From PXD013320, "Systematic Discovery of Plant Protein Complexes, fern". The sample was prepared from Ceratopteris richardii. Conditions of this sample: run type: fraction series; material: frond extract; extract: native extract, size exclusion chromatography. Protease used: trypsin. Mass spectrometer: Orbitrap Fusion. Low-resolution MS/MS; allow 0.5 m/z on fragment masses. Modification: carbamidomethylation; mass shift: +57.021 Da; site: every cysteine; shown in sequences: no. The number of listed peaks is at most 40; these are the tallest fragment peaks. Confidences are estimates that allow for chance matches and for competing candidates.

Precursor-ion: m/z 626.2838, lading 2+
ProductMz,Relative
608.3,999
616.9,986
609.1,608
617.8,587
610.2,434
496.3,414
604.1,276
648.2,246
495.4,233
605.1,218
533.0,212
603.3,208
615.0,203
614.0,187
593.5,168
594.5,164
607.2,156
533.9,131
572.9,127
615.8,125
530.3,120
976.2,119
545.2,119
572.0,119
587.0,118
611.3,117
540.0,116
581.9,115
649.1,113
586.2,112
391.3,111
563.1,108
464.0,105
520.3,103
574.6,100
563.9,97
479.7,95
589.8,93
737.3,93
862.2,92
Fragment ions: {"y6": 648.2, "b6": 604.1, "b6-18": 586.2, "y3 or b4": 391.3, "precursor-18(2+)": 616.9, "y6 iso1": 649.1}
Peptide: DAFGNVEGASER
Match confidence: 0.90
Could also be: none close
Modified residues: none
Mass error: +0.2 ppm
Share of listed intensity explained: 21%
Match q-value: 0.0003
Protein: NAD(P)-binding domain-containing protein (KP509_19G041200, A0A8T2SMX4)
Position in protein: 41-52
Precursor neutral mass: 1250.553 Da